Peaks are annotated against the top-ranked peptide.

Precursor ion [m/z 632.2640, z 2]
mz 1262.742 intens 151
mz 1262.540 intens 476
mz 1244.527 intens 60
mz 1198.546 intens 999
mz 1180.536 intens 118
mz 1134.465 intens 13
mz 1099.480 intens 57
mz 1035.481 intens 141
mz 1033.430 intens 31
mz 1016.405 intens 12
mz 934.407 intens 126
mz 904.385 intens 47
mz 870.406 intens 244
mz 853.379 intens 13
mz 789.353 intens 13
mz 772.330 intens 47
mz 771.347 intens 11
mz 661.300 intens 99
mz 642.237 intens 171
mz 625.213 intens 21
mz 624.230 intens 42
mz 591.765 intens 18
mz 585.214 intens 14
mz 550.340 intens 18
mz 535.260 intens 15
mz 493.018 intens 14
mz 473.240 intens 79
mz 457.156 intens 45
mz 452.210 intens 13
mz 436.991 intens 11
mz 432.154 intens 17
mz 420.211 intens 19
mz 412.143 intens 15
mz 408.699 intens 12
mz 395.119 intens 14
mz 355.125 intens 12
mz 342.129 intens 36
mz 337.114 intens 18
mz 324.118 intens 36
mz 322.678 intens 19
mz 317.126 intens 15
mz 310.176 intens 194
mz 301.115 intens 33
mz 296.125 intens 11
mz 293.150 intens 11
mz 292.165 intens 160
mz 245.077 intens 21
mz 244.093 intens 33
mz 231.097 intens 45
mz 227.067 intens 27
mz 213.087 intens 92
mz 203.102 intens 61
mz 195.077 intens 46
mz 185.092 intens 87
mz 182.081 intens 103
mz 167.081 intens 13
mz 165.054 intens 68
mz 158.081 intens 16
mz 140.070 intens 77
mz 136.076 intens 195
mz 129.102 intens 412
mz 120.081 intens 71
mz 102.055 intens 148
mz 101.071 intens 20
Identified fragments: 101.071 Q immonium | 102.055 a1 | 136.076 Y immonium | 182.081 y1 | 203.102 a2 | 213.087 b2-H2O | 231.097 b2 | 292.165 y2-H2O | 293.150 y2-NH3 | 301.115 int. DQG | 310.176 y2 | 317.126 int. QGM | 342.129 b3-H2O | 432.154 int. DQGM | 457.156 b4-H2O | 473.240 y3 | 585.214 b5-H2O | 642.237 b6-H2O | 661.300 y5 | 772.330 y6-NH3 | 789.353 y6 | 904.385 y7 | 1016.405 y8-NH3 | 1033.430 y8 | 1134.465 y9
Candidate peptides: {"ETEDQGMYKY": 0.99}
Calculated mass: 1262.5125 Da
Share of listed intensity explained: 32%
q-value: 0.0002
Species: Homo sapiens
Observed mass: 1262.513 Da
Residues whose order the peaks leave open: G6-M7

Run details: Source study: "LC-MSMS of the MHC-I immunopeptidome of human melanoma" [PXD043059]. Sampled organism(s): Homo sapiens. Sample conditions: extract: MHC class I immunoprecipitated peptides. No digest: the peptides were measured without adding a protease. Instrument for these spectra: orbitrap.